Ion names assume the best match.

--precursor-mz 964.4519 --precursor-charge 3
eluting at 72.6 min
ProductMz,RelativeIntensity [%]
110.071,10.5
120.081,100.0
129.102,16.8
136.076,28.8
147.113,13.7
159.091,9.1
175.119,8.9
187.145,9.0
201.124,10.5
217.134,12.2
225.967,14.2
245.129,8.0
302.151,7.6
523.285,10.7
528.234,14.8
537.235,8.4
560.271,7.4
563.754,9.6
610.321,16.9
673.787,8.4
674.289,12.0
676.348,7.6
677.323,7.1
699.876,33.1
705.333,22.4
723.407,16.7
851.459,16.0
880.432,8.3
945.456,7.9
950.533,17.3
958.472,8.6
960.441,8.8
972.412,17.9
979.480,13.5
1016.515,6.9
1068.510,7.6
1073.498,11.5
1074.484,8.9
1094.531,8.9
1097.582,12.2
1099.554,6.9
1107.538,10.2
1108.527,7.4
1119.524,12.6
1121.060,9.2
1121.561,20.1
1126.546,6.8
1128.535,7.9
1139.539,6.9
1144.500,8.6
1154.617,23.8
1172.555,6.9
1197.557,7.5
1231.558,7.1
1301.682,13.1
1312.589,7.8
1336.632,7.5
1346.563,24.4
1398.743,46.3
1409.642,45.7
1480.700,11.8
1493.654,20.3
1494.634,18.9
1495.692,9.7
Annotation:
110.071 → H immonium
120.081 → F immonium
129.102 → y1-H2O
147.113 → y1
201.124 → int LS
217.134 → int FP-CO
245.129 → int FP
302.151 → b3-H2O
523.285 → y4
528.234 → b11-H2O++
537.235 → b11++
563.754 → b12-H2O++
610.321 → y5
673.787 → b14++
674.289 → b14++ isotope
676.348 → int PFGFVQ
699.876 → y12++
723.407 → y6
851.459 → y7
950.533 → y8
958.472 → p-H2O+++
972.412 → b10
1097.582 → y9
1144.500 → b12
1154.617 → y10
1231.558 → b13
1301.682 → y11
1346.563 → b14
1398.743 → y12
1493.654 → b15
Hits:
  TAFHEGSGGQTASDFPFGFVQLSTFQK: probable
PTMs: none
Molecular formula: C132H187N33O41
Monoisotopic mass: 2890.3562 Da
Precursor error: -7.7 ppm
Explained intensity: 58%
Backbone bonds with an ion: 15 of 26
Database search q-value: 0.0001
Neutral mass: 2890.334 Da
Order not shown by the fragments: T1-Q10, T24-Q26

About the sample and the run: The sample comes from Scophthalmus maximus. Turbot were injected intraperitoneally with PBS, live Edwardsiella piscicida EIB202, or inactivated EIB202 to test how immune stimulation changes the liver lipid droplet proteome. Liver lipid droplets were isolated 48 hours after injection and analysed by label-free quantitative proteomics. The sample: material: liver lipid droplets; time: 48 hours post-injection; treatment: PBS injection (control). Digest: trypsin. Instrument: Q Exactive HF (fragmentation by HCD).